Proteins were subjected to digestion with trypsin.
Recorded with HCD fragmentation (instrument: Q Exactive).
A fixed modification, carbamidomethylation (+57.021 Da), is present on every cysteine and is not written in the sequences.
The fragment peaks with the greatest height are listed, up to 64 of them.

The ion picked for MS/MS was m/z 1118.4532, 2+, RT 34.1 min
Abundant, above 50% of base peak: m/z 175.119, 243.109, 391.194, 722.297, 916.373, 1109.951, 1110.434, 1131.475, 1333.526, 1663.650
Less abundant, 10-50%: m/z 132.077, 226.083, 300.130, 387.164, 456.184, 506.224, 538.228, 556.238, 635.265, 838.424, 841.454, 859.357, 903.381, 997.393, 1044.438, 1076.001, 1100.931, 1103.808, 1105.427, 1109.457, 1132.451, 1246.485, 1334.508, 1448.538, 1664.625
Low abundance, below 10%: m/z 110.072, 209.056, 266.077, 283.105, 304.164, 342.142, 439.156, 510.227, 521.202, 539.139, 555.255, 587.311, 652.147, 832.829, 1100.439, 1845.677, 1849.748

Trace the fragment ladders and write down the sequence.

The uncharged mass of the precursor at m/z 1118.4532 (2+) is 2234.892 Da.

Reading from the C-terminal end, the y series starts at water plus a proton (19.018):
y1 175.119: +156.101 = R
y2 304.164: +129.045 = E
y3 391.194: +87.030 = S
y4 506.224: +115.030 = D
y5 635.265: +129.041 = E
y6 722.297: +87.032 = S
y7 859.357: +137.060 = H
y8 916.373: +57.016 = G
y9 1044.438: +128.065 = Q
y10 1131.475: +87.037 = S
y11 1246.485: +115.010 = D
y12 1333.526: +87.041 = S
y13 1448.538: +115.012 = D
y? 1849.748: +401.210 = residues not identified by this step
Beyond the last y ion, up to the whole peptide (MH+): 386.15 = residues not identified by this step

b series, read from the N-terminus, starting from a proton (1.007):
b2 243.109: +242.102 = maybe N + Q; order not shown
b3 300.130: +57.021 = G
b4 387.164: +87.034 = S
b? 903.381: +516.217 = residues not identified by this step
b? 1105.427: +202.046 = maybe D + S; order not shown

What the steps support is <gap 242.102>GS<gap 401.210>DSDSQGHSEDSER; they leave the rest open.

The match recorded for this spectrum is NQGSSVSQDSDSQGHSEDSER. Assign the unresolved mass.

242.102 Da is NQ, whose residues add up to 242.102.
401.210 Da is SVSQ, whose residues add up to 401.191.
Its calculated mass is 2234.891 Da, and the precursor gives 2234.892.

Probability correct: 99%
Annotation: 110.072: Imm-H; 175.119: y1; 226.083: b2-NH3; 243.109: b2; 283.105: b3-NH3; 300.130: b3; 304.164: y2; 387.164: b4; 391.194: y3; 456.184: b5-H2O; 506.224: y4; 555.255: b6-H2O; 556.238: b6-NH3; 635.265: y5; 722.297: y6; 859.357: y7; 903.381: b9; 916.373: y8; 997.393: y19^2; 1044.438: y9; 1105.427: b11; 1109.457: precursor-H2O^2; 1109.951: precursor-NH3^2; 1131.475: y10; 1246.485: y11; 1333.526: y12; 1448.538: y13; 1663.650: y15; 1849.748: y17